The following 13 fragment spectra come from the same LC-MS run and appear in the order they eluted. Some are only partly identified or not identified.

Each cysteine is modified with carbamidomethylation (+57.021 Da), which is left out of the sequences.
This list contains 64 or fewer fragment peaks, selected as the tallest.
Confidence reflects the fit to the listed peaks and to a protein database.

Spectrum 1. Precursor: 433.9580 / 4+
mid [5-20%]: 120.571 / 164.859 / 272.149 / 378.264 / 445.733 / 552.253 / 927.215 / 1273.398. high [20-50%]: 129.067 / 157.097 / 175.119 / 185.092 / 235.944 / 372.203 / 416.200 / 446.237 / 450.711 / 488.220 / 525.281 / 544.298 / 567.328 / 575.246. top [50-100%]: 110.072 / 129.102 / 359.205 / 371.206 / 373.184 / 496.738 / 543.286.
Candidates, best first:
1) LGHGQHGSGSGQSPSPSR (0.90)
Monoisotopic mass: 1731.8037 Da
Bonds covered: 7 of 17
Protein match: Hornerin (HRNR, Q86YZ3)
Organism: Homo sapiens
Peak identities: {"y1": 175.119, "y3": 359.205, "y4": 446.237, "y5": 543.286, "y5 2+": 272.149, "b9 2+": 416.200, "b11 2+": 488.220, "b12 2+": 552.253, "y5-H2O": 525.281, "b10-H2O 2+": 450.711, "internal SP-CO": 157.097, "internal SP": 185.092, "immonium H": 110.072}

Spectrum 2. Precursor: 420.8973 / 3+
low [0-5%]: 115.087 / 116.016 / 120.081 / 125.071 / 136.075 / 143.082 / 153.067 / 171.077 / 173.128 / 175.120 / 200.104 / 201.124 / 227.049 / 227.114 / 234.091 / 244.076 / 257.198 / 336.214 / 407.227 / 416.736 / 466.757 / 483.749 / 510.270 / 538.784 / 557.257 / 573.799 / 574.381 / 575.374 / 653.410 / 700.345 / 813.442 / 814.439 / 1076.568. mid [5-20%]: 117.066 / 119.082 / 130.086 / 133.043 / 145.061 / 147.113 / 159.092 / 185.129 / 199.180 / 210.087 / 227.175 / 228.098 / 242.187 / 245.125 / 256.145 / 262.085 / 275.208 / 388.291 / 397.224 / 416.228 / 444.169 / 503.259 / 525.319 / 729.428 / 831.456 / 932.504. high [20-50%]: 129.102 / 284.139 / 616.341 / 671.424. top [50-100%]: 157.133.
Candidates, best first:
1) AIGSTCPWLKK (0.99)
Monoisotopic mass: 1259.6696 Da
Bonds covered: 9 of 10
Protein match: Protein AMBP (AMBP, P02760)
Position in protein: 48-58
Organism: Homo sapiens
Peak identities: {"y1": 147.113, "y2": 275.208, "y3": 388.291, "y4": 574.381, "y5": 671.424, "y5 2+": 336.214, "y6": 831.456, "y6 2+": 416.228, "y7": 932.504, "y7 2+": 466.757, "y8 2+": 510.270, "y9": 1076.568, "y9 2+": 538.784, "b2": 185.129, "y1-H2O": 129.102, "y1-NH3": 130.086, "y2-H2O": 257.198, "y6-NH3": 814.439, "a2": 157.133, "internal GS-CO": 117.066, "internal GS": 145.061, "internal TC-CO": 234.091, "internal LK": 242.187, "internal TC-H2O": 244.076, "internal PW-CO": 256.145, "internal TC": 262.085, "internal PW": 284.139, "internal PWL": 397.224, "internal CPW": 444.169, "internal PWLK": 525.319, "internal CPWL": 557.257, "immonium C(cam)": 133.043, "immonium W": 159.092}

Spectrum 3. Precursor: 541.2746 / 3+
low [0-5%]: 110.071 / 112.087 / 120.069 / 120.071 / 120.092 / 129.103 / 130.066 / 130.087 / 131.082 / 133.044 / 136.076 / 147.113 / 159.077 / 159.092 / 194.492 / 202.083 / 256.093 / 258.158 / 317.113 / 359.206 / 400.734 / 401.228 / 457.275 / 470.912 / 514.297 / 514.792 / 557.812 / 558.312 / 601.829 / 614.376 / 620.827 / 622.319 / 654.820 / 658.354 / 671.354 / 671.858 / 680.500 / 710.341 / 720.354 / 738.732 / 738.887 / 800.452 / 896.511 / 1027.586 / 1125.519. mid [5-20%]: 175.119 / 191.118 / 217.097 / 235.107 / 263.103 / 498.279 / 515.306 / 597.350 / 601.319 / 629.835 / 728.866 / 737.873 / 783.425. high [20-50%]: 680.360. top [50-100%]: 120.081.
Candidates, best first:
1) FDTGSSNLWVPSRR (0.99)
Monoisotopic mass: 1620.8009 Da
Bonds covered: 11 of 13
Protein match: Napsin-A (NAPSA, O96009)
Position in protein: 95-108
Organism: Homo sapiens
Peak identities: {"y1": 175.119, "y4": 515.306, "y4 2+": 258.158, "y5": 614.376, "y6": 800.452, "y6 2+": 400.734, "y7 2+": 457.275, "y8": 1027.586, "y8 2+": 514.297, "y9 2+": 557.812, "y10 2+": 601.319, "y11 2+": 629.835, "y12 2+": 680.360, "y13 2+": 737.873, "b2": 263.103, "y3-NH3": 401.228, "y4-NH3": 498.279, "y5-NH3": 597.350, "y6-NH3": 783.425, "y7-NH3": 896.511, "y11-H2O 2+": 620.827, "y12-H2O 2+": 671.354, "y12-NH3 2+": 671.858, "y13-H2O 2+": 728.866, "a2": 235.107, "internal TG-CO": 131.082, "internal TG": 159.077, "internal SN": 202.083, "immonium R-NH3": 112.087, "immonium F": 120.081, "immonium W": 159.092, "y9 2+ M+1": 558.312}

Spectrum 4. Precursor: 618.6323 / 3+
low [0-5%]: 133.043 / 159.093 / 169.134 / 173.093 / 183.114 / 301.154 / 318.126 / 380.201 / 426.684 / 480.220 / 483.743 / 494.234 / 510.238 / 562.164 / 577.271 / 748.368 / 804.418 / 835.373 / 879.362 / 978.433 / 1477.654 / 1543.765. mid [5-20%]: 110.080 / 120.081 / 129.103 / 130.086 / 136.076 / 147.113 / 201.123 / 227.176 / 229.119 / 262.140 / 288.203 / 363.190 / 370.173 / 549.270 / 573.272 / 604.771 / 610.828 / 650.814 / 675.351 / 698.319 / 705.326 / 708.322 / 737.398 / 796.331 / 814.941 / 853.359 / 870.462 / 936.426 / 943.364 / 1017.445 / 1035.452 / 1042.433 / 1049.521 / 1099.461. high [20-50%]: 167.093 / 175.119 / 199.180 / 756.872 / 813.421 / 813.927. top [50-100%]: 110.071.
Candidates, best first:
1) LDLPDGGHLTHGFMTDK (0.99)
Monoisotopic mass: 1852.8778 Da
Bonds covered: 11 of 16
Protein match: Serine hydroxymethyltransferase, cytosolic (SHMT1, P34896)
Position in protein: 141-157
Organism: Homo sapiens
Peak identities: {"y1": 147.113, "y2": 262.140, "y3": 363.190, "y4": 494.234, "y6": 698.319, "y7": 835.373, "y8": 936.426, "y9": 1049.521, "y12 2+": 650.814, "y13 2+": 708.322, "b2": 229.119, "y1-H2O": 129.103, "y1-NH3": 130.086, "y3-H2O 2+": 173.093, "a2": 201.123, "internal PDGGHL": 577.271, "immonium H": 110.071, "immonium F": 120.081}

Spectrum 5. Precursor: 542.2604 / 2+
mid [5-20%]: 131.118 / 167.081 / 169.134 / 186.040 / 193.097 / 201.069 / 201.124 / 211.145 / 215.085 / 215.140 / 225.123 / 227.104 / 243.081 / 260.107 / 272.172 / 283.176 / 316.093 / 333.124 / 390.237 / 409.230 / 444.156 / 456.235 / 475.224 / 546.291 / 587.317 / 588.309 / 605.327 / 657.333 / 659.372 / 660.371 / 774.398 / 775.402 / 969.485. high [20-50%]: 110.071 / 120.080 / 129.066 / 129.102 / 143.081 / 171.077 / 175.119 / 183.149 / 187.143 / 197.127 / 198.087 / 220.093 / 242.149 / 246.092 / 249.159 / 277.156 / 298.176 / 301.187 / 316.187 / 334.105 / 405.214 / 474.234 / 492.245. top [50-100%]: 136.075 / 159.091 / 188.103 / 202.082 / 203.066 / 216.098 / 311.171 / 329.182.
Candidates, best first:
1) NTLYLQMNS (0.99)
Monoisotopic mass: 1082.5066 Da
Bonds covered: 5 of 8
Peak identities: {"y2": 220.093, "b2": 216.098, "b3": 329.182, "b4": 492.245, "b5": 605.327, "y2-H2O": 202.082, "y2-NH3": 203.066, "y3-H2O": 333.124, "y3-NH3": 334.105, "b2-H2O": 198.087, "b3-H2O": 311.171, "b4-H2O": 474.234, "b4-NH3": 475.224, "b5-H2O": 587.317, "b5-NH3": 588.309, "a2": 188.103, "a3": 301.187, "internal TL-CO": 187.143, "internal TL-H2O": 197.127, "internal TL": 215.140, "internal LQ": 242.149, "internal MN": 246.092, "internal LY-CO": 249.159, "internal QM": 260.107, "internal LY": 277.156, "internal LYL": 390.237, "internal YLQ": 405.214, "immonium Y": 136.075}

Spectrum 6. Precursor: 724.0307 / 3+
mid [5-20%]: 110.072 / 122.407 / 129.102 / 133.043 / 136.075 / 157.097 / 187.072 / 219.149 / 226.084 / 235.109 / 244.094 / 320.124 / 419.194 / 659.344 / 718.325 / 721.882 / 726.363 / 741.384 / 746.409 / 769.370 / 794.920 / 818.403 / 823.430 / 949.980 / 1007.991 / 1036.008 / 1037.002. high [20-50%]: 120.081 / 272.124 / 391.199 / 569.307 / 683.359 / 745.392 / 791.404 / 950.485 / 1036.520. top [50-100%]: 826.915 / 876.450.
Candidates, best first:
1) VGDFVATDLDTGRPSTTVRY (0.90)
Monoisotopic mass: 2169.0702 Da
Bonds covered: 9 of 19
Protein match: Desmoglein-1 (DSG1, Q02413)
Position in protein: 404-423
Organism: Homo sapiens
Peak identities: {"y7": 823.430, "y10 2+": 569.307, "y12 2+": 683.359, "y14 2+": 791.404, "y15 2+": 826.915, "y16 2+": 876.450, "y17 2+": 949.980, "y19 2+": 1036.008, "b2": 157.097, "b3": 272.124, "b4": 419.194, "y15-NH3 2+": 818.403, "a2": 129.102, "a4": 391.199, "internal GDF": 320.124, "immonium F": 120.081, "immonium Y": 136.075, "y17 2+ M+1": 950.485}

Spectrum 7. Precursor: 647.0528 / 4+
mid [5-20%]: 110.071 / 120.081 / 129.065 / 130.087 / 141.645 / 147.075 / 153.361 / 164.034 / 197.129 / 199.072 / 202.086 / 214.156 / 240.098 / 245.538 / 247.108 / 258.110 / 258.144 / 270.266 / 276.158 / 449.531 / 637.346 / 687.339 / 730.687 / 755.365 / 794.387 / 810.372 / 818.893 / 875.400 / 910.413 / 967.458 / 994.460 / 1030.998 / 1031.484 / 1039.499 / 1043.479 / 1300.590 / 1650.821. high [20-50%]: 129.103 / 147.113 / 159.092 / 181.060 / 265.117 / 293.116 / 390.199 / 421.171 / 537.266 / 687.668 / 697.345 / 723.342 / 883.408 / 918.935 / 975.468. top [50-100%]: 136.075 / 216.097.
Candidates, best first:
1) SQYEQLAEQN[Deamidated]RKDAEAWFNEK (0.85)
2) SQYEQLAEQ[Deamidated]NRKDAEAWFNEK (0.10)
Monoisotopic mass: 2584.1830 Da
Bonds covered: 14 of 20
Protein match: Keratin, type I cytoskeletal 10 (KRT10, P13645)
Position in protein: 323-343
Organism: Homo sapiens
Peak identities (best match): {"y1": 147.113, "y2": 276.158, "y3": 390.199, "y4": 537.266, "y5": 723.342, "y6": 794.387, "y8": 994.460, "y11 2+": 697.345, "y13 2+": 818.893, "y14 2+": 883.408, "y15 2+": 918.935, "y16 2+": 975.468, "y17 2+": 1039.499, "b2": 216.097, "y1-H2O": 129.103, "y1-NH3": 130.087, "y2-H2O": 258.144, "y13-NH3 2+": 810.372, "y15-NH3 2+": 910.413, "y17-NH3 2+": 1030.998, "b2-NH3": 199.072, "internal EQ-H2O": 240.098, "internal EQ": 258.110, "internal QYE": 421.171, "immonium F": 120.081, "immonium Y": 136.075, "immonium W": 159.092}

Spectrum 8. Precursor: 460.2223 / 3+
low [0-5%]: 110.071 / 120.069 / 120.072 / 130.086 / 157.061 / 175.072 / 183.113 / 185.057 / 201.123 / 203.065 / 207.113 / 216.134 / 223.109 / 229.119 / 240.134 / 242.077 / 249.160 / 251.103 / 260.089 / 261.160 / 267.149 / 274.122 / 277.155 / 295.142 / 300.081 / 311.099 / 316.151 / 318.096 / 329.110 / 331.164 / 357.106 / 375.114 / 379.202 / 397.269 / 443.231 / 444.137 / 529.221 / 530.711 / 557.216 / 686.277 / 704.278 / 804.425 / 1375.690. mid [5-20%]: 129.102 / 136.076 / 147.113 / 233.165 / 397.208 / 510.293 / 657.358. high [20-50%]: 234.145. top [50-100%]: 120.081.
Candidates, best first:
1) LDSDGSFFLYSK (0.99)
Monoisotopic mass: 1377.6452 Da
Bonds covered: 8 of 11
Peak identities: {"y1": 147.113, "y2": 234.145, "y3": 397.208, "y4": 510.293, "y5": 657.358, "y6": 804.425, "b2": 229.119, "b3": 316.151, "y1-H2O": 129.102, "y1-NH3": 130.086, "y2-H2O": 216.134, "y3-H2O": 379.202, "b6-H2O": 557.216, "b7-H2O": 704.278, "a2": 201.123, "internal DS-CO": 175.072, "internal DS-H2O": 185.057, "internal DS": 203.065, "internal YS-CO": 223.109, "internal FL-CO": 233.165, "internal SDG-H2O": 242.077, "internal LY-CO": 249.160, "internal YS": 251.103, "internal SDG": 260.089, "internal FL": 261.160, "internal FF-CO": 267.149, "internal LY": 277.155, "internal FF": 295.142, "internal DSD-H2O": 300.081, "internal DSD": 318.096, "internal DSDG": 375.114, "immonium F": 120.081, "immonium Y": 136.076}

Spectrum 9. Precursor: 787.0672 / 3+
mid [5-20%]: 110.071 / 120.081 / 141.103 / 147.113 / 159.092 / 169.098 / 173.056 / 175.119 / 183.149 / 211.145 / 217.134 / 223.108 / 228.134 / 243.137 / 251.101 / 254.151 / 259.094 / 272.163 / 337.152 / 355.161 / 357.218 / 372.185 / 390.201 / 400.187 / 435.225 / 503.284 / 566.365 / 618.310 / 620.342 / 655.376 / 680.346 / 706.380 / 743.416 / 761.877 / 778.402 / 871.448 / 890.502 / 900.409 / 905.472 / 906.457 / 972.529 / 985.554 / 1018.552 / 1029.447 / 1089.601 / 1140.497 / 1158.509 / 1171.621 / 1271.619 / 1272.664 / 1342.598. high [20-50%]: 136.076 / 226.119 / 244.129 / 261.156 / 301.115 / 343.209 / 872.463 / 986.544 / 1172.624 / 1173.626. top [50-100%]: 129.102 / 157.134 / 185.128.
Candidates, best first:
1) LASYLDKVQALE[Dehydrated]EANNDLENK (0.55)
2) LASYLDKVQALEE[Dehydrated]ANNDLENK (0.35)
Protein match: Keratin, type I cytoskeletal 9 (KRT9, P35527)
Position in protein: 164-184
Organism: Homo sapiens
Peak identities (best match): {"y1": 147.113, "y2": 261.156, "y3": 390.201, "y4": 503.284, "y5": 618.310, "y16 2+": 906.457, "b2": 185.128, "b3": 272.163, "b4": 435.225, "b8": 890.502, "b9": 1018.552, "b10": 1089.601, "b16 2+": 871.448, "y1-H2O": 129.102, "y2-NH3": 244.129, "y3-H2O": 372.185, "y4-H2O 2+": 243.137, "y8-NH3": 900.409, "y9-NH3": 1029.447, "y10-NH3": 1140.497, "b3-H2O": 254.151, "a2": 157.134, "immonium Y": 136.076}

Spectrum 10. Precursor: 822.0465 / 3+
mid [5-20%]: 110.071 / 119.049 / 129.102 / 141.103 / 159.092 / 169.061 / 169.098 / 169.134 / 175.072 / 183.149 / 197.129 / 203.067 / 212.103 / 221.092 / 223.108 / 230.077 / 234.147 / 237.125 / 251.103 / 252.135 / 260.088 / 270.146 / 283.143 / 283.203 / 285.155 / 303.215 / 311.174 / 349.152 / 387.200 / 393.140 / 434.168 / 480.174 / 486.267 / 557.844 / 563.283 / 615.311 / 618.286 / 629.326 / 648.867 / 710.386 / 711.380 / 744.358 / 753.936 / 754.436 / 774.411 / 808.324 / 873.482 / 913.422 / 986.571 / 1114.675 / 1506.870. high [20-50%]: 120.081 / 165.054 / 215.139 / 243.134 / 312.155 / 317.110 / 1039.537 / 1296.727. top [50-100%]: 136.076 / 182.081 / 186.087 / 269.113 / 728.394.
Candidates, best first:
1) IEGSNKVPVDPATYGQFYGGDSY (0.90)
Monoisotopic mass: 2463.1230 Da
Bonds covered: 6 of 22
Protein match: Gelsolin (GSN, P06396)
Position in protein: 452-474
Organism: Homo sapiens
Peak identities: {"y1": 182.081, "y2": 269.113, "b2": 243.134, "b6": 629.326, "b7": 728.394, "b10": 1039.537, "y2-H2O": 251.103, "y5-H2O": 480.174, "b7-H2O": 710.386, "a2": 215.139, "internal PA-CO": 141.103, "internal PA": 169.098, "internal VP-CO": 169.134, "internal DS-CO": 175.072, "internal GQ": 186.087, "internal VP": 197.129, "internal DS": 203.067, "internal YG": 221.092, "internal GGD": 230.077, "internal PAT-H2O": 252.135, "internal GDS": 260.088, "internal PAT": 270.146, "internal PVD": 312.155, "internal GGDS": 317.110, "internal YGQ": 349.152, "internal GSNK": 387.200, "internal YGGD": 393.140, "internal PATYGQ": 618.286, "immonium F": 120.081, "immonium Y": 136.076}

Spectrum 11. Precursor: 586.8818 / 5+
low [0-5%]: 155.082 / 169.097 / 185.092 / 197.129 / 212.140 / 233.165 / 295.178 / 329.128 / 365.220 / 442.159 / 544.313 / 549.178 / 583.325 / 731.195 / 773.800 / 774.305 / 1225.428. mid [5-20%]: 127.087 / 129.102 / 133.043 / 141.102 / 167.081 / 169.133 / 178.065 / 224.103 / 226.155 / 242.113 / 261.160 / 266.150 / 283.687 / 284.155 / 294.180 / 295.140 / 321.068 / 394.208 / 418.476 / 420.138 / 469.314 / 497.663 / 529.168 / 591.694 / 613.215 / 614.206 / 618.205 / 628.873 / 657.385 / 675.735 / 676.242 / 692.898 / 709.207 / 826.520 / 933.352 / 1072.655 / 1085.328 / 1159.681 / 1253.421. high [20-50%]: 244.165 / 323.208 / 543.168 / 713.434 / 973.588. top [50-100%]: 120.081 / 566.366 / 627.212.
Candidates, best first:
1) CCVECPPCPAPPVAGPSVFLFPPKPK plus a sodium ion in place of a proton (+21.982 Da), site not determined (0.90)
Protein match: Immunoglobulin heavy constant gamma 2 (IGHG2, P01859)
Position in protein: 102-127
Organism: Homo sapiens
Peak identities: {"y2": 244.165, "y4": 469.314, "y5": 566.366, "y5 2+": 283.687, "y6": 713.434, "y7": 826.520, "y8": 973.588, "y9": 1072.655, "y10": 1159.681, "y11 2+": 628.873, "y12 2+": 657.385, "y13 2+": 692.898, "b2": 321.068, "b3": 420.138, "b5": 731.195, "b8": 1085.328, "b10": 1253.421, "y1-H2O": 129.102, "y2-H2O": 226.155, "a1": 133.043, "a10": 1225.428, "internal GP-CO": 127.087, "internal PA-CO": 141.102, "internal GP": 155.082, "internal PS-H2O": 167.081, "internal PA": 169.097, "internal PV-CO": 169.133, "internal PS": 185.092, "internal PV": 197.129, "internal GPS-H2O": 224.103, "internal FL-CO": 233.165, "internal GPS": 242.113, "internal FL": 261.160, "internal PAP": 266.150, "internal PPV": 294.180, "internal PPK": 323.208, "internal CPA": 329.128, "internal APPV": 365.220, "internal PSVFL": 544.313, "immonium F": 120.081}

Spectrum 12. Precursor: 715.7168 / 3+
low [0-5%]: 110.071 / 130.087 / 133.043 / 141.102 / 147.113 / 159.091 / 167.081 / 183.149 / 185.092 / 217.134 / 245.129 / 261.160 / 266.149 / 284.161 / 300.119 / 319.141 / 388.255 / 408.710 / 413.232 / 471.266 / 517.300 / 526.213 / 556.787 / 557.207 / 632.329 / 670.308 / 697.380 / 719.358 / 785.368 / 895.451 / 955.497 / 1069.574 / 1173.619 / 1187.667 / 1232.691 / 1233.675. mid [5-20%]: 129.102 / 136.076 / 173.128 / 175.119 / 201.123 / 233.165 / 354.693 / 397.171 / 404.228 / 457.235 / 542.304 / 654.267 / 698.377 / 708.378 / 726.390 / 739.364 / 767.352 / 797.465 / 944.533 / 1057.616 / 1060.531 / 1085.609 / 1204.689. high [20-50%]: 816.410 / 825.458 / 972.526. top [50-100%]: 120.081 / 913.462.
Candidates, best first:
1) [Carbamyl]-RTVAAPSVFIFPPSDEQLK (0.65)
2) something else (0.35)
Peak identities: {"y1": 147.113, "y3": 388.255, "y4": 517.300, "y5": 632.329, "y6": 719.358, "y7": 816.410, "y7 2+": 408.710, "y8": 913.462, "y8 2+": 457.235, "y9": 1060.531, "y10": 1173.619, "b4": 471.266, "b5": 542.304, "b7": 726.390, "b8": 825.458, "b8 2+": 413.232, "b9": 972.526, "b10": 1085.609, "y1-H2O": 129.102, "y1-NH3": 130.087, "y8-H2O": 895.451, "b7-H2O": 708.378, "b7-H2O 2+": 354.693, "b8-H2O 2+": 404.228, "b9-NH3": 955.497, "a8": 797.465, "a9": 944.533, "a10": 1057.616, "internal PS-H2O": 167.081, "internal TV-CO": 173.128, "internal PS": 185.092, "internal TV": 201.123, "internal FP-CO": 217.134, "internal FI-CO": 233.165, "internal FP": 245.129, "internal FI": 261.160, "internal PSV-H2O": 266.149, "internal PSV": 284.161, "internal PSD": 300.119, "internal PPSD": 397.171, "internal PPSDE": 526.213, "internal PSDEQL": 670.308, "immonium F": 120.081}

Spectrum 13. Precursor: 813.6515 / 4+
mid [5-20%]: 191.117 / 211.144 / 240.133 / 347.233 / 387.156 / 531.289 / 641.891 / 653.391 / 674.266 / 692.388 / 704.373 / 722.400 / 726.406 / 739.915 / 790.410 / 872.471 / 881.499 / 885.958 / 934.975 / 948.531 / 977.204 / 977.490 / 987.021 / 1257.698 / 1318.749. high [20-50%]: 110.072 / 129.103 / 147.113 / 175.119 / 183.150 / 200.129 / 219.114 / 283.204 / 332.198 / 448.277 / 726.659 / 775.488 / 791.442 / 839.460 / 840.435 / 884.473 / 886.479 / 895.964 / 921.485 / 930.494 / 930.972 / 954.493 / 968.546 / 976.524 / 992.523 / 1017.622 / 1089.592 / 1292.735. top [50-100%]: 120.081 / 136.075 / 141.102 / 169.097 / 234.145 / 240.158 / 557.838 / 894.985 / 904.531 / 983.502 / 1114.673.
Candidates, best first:
1) FALLMTNCYATPSSN[Deamidated]ATDPLKYFIIQDR (0.90)
Monoisotopic mass: 3250.5679 Da
Bonds covered: 8 of 27
Protein match: Uromodulin (UMOD, P07911)
Position in protein: 499-526
Organism: Homo sapiens
Peak identities: {"y1": 175.119, "y4": 531.289, "y6": 791.442, "y10": 1292.735, "y16 2+": 934.975, "y17 2+": 983.502, "b2": 219.114, "b3": 332.198, "a2": 191.117, "immonium F": 120.081, "immonium Y": 136.075}

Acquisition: Organism(s): Homo sapiens. Sample details: material: urine; method: Orbitrap Exploris 480, FAIMS 3 compensation voltages, 180 min gradient. The proteins underwent trypsin digestion. Fragmentation type: HCD.